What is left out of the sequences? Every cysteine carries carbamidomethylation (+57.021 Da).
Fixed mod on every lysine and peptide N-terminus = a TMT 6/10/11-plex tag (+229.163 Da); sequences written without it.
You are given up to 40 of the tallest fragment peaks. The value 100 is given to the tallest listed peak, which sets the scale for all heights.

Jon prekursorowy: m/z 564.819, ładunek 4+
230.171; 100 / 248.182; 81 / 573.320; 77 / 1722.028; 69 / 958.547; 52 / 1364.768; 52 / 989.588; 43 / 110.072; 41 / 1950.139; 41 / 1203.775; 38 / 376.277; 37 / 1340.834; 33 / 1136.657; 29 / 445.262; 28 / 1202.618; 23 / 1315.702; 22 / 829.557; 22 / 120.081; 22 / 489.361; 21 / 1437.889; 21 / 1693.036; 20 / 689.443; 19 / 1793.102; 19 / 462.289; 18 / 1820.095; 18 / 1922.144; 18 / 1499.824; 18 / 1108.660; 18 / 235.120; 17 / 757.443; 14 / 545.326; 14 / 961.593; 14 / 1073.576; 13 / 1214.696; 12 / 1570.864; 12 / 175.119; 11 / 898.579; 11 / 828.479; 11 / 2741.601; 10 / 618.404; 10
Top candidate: SQQIAALIEDHMTGKR
Confidence: very high
Mods: only the fixed ones
Chemical formula: C91[13C]8H168N26[15N]2O29S
Backbone bonds with an ion: 10 of 15
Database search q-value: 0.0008
Protein: Ankyrin repeat and SAM domain-containing protein 1A (ANKS1A, Q92625)
Position in protein: 295-310
Order not shown by the fragments: S1-Q2, H11-K15
Ion assignments: 230.17 = intact tag; 573.32 = b3; 958.55 = y6; 110.07 = Imm-H; 445.26 = b2; 1202.62 = y8; 1315.70 = y9; 1499.82 = y11; 757.44 = b5; 545.33 = a3; 1073.58 = y7; 1570.86 = y12; 175.12 = y1; 828.48 = b6

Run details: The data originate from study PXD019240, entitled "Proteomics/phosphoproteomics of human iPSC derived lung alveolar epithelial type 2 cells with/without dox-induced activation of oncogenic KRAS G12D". Species of origin: Homo sapiens. Experimental condition: strain: iPSC line with NKX2-1 GFP and SFTPC tdTomato reporters; material: iPSC-derived alveolar epithelial type 2 cells; genotype: doxycycline-inducible KRAS G12D in AAVS1; extract: whole proteome; tmt mix: doxycycline vs vehicle. Digestion: trypsin. Mass spectrometer used: Q Exactive HF-X. The software merged each recognised isotope cluster into one peak at charge 1.